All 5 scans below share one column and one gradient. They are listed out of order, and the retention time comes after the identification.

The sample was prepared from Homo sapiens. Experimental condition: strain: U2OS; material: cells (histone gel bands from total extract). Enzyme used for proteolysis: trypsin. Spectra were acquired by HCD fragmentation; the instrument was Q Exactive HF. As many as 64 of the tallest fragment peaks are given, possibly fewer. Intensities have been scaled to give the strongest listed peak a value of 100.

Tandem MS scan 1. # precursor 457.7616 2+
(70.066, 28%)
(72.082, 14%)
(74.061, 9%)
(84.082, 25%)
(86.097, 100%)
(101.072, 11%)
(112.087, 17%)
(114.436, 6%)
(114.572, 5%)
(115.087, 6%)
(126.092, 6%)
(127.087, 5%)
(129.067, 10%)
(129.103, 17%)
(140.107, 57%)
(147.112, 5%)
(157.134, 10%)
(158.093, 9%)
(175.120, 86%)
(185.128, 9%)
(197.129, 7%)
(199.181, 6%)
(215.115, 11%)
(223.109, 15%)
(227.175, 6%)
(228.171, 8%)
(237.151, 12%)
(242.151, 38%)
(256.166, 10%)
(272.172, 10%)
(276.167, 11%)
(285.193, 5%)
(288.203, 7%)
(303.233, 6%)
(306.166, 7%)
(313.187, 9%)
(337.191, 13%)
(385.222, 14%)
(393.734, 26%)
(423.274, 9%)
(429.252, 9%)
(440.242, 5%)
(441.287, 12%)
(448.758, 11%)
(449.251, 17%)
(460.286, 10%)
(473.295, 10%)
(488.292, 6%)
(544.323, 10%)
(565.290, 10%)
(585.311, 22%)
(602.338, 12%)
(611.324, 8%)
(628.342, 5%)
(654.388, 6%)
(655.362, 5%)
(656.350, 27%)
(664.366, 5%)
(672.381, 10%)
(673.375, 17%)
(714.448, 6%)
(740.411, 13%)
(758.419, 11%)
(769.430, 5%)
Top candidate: GALAEAARR (0.99)
Peaks accounted for: 86.10 -> imm L/I | 101.07 -> a2+ | 112.09 -> imm R-NH3 | 129.07 -> b2+ | 157.13 -> int AL-CO | 158.09 -> y1-NH3+ | 175.12 -> y1+ | 185.13 -> int AL | 237.15 -> y4++ | 242.15 -> b3+ | 256.17 -> int ALA | 285.19 -> a4+ | 313.19 -> b4+ | 337.19 -> y6++ | 385.22 -> y7-NH3++ | 393.73 -> y7++ | 429.25 -> y8++ | 448.76 -> parent-H2O++ | 449.25 -> parent-NH3++ | 473.30 -> y4+ | 585.31 -> y5-NH3+ | 602.34 -> y5+ | 655.36 -> y6-H2O+ | 656.35 -> y6-NH3+ | 673.38 -> y6+ | 740.41 -> b8+ | 769.43 -> y7-NH3+
Retention time: 29.6 min

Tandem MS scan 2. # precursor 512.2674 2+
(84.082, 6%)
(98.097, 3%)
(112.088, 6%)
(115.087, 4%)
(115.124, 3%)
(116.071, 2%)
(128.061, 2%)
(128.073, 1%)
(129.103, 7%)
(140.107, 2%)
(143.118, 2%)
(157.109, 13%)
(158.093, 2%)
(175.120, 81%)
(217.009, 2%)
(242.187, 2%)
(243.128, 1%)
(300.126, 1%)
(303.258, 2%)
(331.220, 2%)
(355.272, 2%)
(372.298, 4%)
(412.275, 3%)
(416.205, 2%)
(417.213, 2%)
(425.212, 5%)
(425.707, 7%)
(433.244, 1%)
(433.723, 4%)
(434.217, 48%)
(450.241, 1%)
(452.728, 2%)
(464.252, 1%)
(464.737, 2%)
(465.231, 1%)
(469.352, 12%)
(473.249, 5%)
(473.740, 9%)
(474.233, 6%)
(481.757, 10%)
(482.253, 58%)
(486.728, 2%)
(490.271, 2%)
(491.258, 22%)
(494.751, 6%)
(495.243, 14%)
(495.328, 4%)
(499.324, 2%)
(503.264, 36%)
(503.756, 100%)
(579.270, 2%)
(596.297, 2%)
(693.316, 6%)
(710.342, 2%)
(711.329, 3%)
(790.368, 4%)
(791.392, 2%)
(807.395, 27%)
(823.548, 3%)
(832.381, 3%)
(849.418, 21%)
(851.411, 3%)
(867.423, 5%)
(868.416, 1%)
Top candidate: RMQYNRR (0.90)
Peaks accounted for: 112.09 -> imm R-NH3 | 157.11 -> y1-H2O+ | 158.09 -> y1-NH3+ | 175.12 -> y1+ | 331.22 -> y2+ | 416.21 -> b3+ | 425.21 -> b6++ | 425.71 -> y6-NH3++ | 434.22 -> y6++ | 503.26 -> parent-H2O++ | 503.76 -> parent-NH3++ | 579.27 -> b4+ | 693.32 -> b5+ | 832.38 -> b6-NH3+ | 849.42 -> b6+ | 867.42 -> y6+
Retention time: 24.7 min

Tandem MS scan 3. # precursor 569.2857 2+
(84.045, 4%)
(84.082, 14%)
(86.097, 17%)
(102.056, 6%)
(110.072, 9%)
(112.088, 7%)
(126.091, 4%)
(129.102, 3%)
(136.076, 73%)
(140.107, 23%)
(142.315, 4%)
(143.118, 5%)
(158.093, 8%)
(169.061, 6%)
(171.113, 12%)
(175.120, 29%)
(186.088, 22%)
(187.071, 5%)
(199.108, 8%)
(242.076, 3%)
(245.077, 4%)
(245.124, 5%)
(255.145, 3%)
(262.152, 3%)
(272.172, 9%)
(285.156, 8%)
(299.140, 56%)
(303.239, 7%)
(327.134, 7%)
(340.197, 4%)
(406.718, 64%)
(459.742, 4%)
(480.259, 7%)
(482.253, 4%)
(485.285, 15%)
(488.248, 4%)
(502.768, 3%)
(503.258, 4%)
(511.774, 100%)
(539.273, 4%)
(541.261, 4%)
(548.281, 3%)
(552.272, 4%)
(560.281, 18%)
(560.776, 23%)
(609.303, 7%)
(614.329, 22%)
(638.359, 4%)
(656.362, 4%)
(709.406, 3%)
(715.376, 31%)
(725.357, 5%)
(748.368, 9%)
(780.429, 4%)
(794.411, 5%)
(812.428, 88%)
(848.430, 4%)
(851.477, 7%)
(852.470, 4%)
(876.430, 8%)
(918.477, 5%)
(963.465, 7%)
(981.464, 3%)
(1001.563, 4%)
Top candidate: DSGIREAFSR (0.99)
Peaks accounted for: 84.05 -> imm E-H2O | 86.10 -> imm L/I | 102.06 -> imm E | 112.09 -> imm R-NH3 | 158.09 -> y1-NH3+ | 175.12 -> y1+ | 242.08 -> b3-H2O+ | 245.12 -> y2-NH3+ | 262.15 -> y2+ | 459.74 -> y8-NH3++ | 480.26 -> y4+ | 502.77 -> y9-H2O++ | 503.26 -> y9-NH3++ | 511.77 -> y9++ | 560.28 -> parent-H2O++ | 560.78 -> parent-NH3++ | 609.30 -> y5+ | 848.43 -> a8+ | 876.43 -> b8+ | 918.48 -> y8-NH3+ | 963.47 -> b9+
Retention time: 38.6 min

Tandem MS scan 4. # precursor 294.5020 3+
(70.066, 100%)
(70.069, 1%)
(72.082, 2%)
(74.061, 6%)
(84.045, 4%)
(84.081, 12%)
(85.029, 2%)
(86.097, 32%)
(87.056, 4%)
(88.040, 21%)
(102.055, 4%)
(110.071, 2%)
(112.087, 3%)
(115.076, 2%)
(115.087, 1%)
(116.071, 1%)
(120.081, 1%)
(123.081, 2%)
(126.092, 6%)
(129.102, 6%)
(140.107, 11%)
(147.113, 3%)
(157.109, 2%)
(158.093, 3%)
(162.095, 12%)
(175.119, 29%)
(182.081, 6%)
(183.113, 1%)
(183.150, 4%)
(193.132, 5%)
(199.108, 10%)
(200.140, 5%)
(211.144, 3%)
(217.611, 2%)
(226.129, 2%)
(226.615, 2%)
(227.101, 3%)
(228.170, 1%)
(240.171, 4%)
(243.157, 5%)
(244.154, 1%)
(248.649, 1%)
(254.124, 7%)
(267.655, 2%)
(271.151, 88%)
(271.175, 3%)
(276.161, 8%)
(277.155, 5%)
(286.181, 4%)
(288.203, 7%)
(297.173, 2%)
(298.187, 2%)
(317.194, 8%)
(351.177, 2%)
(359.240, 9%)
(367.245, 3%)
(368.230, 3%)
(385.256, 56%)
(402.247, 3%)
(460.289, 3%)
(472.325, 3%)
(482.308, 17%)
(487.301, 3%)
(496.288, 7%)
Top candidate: RNPEPLR (0.90)
Peaks accounted for: 70.07 -> imm P | 84.05 -> imm E-H2O | 86.10 -> imm L/I | 87.06 -> imm N | 102.06 -> imm E | 112.09 -> imm R-NH3 | 157.11 -> y1-H2O+ | 158.09 -> y1-NH3+ | 175.12 -> y1+ | 183.15 -> int PL-CO | 193.13 -> y3++ | 199.11 -> int PE-CO | 211.14 -> int PL | 227.10 -> int PE | 243.16 -> a2+ | 248.65 -> y4-H2O++ | 254.12 -> b2-NH3+ | 271.15 -> b2+ | 271.18 -> y2-NH3+ | 288.20 -> y2+ | 297.17 -> y5-H2O++ | 351.18 -> b3-NH3+ | 367.25 -> y3-H2O+ | 368.23 -> y3-NH3+ | 385.26 -> y3+ | 496.29 -> y4-H2O+
Retention time: 27.9 min

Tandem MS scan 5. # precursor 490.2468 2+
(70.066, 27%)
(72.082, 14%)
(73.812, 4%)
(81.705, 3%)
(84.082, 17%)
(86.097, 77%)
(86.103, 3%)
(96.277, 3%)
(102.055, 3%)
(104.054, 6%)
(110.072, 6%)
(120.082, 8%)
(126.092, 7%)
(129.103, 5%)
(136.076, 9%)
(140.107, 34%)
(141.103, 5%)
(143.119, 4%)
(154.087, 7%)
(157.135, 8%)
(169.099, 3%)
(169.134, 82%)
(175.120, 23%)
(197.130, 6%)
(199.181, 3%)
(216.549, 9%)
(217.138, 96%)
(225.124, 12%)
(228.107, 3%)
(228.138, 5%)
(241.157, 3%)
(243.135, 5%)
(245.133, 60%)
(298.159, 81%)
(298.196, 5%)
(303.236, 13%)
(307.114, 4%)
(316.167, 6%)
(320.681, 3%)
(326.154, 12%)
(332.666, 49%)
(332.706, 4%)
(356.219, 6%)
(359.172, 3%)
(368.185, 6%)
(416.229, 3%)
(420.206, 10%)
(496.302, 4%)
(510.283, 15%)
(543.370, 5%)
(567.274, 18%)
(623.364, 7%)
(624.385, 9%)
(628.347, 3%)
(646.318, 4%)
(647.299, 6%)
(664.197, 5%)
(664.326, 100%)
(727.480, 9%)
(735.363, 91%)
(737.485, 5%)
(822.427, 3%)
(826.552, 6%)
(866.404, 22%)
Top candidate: LMAPFNMR (0.99)
Peaks accounted for: 70.07 -> imm P | 86.10 -> imm L/I | 104.05 -> imm M | 120.08 -> imm F | 141.10 -> int AP-CO | 169.10 -> int AP | 175.12 -> y1+ | 217.14 -> a2+ | 245.13 -> b2+ | 298.16 -> b3-H2O+ | 316.17 -> b3+ | 332.67 -> y5++ | 359.17 -> int PFN | 368.19 -> y6++ | 420.21 -> y3+ | 567.27 -> y4+ | 647.30 -> y5-NH3+ | 664.33 -> y5+ | 735.36 -> y6+ | 866.40 -> y7+
Retention time: 52.2 min